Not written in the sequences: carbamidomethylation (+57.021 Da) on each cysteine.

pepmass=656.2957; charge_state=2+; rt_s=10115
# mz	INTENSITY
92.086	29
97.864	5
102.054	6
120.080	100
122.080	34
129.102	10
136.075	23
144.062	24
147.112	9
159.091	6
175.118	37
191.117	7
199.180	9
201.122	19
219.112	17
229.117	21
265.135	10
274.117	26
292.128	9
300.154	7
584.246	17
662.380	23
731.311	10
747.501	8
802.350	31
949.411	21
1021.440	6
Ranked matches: {"GSFAFAFFM[+15.9949]DR": 0.99}
Explained intensity: 53%
Backbone bonds with an ion: 6 of 10
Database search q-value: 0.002
Measured neutral mass: 1310.577 Da
Stretches of unproven order: G1-F3, F8-D10
Fragment matches:
120.08  imm F
175.12  y1
191.12  int(FA-CO)
219.11  int(FA)
274.12  b3-H2O
292.13  b3
584.25  y4
731.31  y5
802.35  y6
949.41  y7

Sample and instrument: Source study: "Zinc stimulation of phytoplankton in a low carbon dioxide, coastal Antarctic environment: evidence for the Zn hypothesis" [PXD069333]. Conditions of this sample: organism: marine phytoplankton community (marine metagenome); material: seawater particulate biomass on GFF filter; setting: coastal Antarctic surface ocean, shipboard incubation. Enzymatic digestion was performed using trypsin. Data were collected on Orbitrap Fusion.